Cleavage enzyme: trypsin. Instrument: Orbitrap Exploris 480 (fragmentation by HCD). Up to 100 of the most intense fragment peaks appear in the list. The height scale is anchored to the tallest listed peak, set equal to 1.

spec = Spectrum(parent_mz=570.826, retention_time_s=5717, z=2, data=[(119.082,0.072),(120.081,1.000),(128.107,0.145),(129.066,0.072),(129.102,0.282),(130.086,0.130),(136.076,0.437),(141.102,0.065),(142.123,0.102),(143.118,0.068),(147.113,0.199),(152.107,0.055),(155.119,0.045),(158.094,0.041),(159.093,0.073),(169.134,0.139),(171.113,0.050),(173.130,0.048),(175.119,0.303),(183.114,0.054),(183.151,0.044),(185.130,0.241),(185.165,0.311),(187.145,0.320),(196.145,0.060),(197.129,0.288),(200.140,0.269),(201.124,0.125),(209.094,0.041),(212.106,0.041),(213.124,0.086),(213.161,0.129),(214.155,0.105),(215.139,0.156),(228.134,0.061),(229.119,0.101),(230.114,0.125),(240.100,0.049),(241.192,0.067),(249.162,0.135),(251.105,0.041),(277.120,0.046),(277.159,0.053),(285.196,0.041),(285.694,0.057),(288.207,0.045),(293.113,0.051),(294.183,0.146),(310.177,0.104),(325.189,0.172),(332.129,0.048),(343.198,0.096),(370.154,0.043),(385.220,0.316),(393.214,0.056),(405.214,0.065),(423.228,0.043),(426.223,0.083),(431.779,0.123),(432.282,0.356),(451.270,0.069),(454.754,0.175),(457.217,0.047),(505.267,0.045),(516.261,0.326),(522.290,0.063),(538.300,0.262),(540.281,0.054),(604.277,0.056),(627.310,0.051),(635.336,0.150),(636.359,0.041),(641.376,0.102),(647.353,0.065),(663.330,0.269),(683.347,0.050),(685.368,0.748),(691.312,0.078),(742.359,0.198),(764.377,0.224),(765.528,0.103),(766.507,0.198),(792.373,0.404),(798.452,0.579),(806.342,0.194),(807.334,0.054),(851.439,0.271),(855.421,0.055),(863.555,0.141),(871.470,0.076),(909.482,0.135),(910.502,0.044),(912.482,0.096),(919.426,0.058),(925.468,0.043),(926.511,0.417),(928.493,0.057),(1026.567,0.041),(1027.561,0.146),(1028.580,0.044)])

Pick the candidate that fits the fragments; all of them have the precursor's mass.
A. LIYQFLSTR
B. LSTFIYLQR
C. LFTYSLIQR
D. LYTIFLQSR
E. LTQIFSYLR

The answer is E. Tally of matched b and y ions: 2 for A, 3 for B, 2 for C, 3 for D and 10 for E.

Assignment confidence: 0.99
Identified fragments: immonium F 120.081 | y5 685.368 | y6 798.452 | immonium Y 136.076 | y7 926.511 | a2 187.145 | y1 175.119 | b2-18 197.129 | y4 538.300 | y7-18^2+ 454.754 | b3-18 325.189 | b2 215.139 | y8 1027.561 | y7-17 909.482 | b3 343.198 | y3 451.270 | y2 288.207 | y1-17 158.094